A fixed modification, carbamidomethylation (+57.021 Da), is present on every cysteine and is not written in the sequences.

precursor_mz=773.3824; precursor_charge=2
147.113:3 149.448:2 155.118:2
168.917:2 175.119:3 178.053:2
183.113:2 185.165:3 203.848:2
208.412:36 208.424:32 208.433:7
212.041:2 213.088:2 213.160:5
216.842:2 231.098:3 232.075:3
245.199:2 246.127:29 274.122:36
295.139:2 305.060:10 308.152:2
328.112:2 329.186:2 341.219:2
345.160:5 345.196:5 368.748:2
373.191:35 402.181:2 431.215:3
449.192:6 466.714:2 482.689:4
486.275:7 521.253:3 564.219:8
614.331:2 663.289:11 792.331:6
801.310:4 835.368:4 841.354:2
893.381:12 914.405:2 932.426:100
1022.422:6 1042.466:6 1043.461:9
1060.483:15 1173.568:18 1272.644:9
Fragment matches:
| m/z | ion |
|---|---|
| 175.119 | y1 +R |
| 521.253 | y5 |
| 835.368 | y8 +GQE |
| 932.426 | y9 +P |
| 466.714 | y9^2 |
| 1060.483 | y10 +Q |
| 1173.568 | y11 +L |
| 1272.644 | y12 +V |
| 274.122 | b2 +CI |
| 373.191 | b3 +V |
| 486.275 | b4 +L |
| 614.331 | b5 +Q |
| 1042.466 | y10-18 |
| 1043.461 | y10-17 |
| 246.127 | a2 |
| 345.196 | a3 |
| 185.165 | internal-IV-28 |
| 213.160 | internal-IV |
| 341.219 | internal-VLQ |
ID: CIVLQPGQESGMAR
Conf.: 99%
Alternatives: none
Modified residues: only the fixed ones | Matched intensity: 60% | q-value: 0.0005 | Protein: Isoform 3 of Interferon alpha/beta receptor 2 (Ifnar2, O35664-3) | Taxon: Mus musculus | Measured neutral mass: 1544.750 Da

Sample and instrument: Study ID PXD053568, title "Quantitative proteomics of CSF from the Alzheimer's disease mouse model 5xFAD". Species: Mus musculus. Sample details: material: cerebrospinal fluid. Digestion of the proteins employed trypsin. MS2 spectra: HCD, acquired on Q Exactive HF.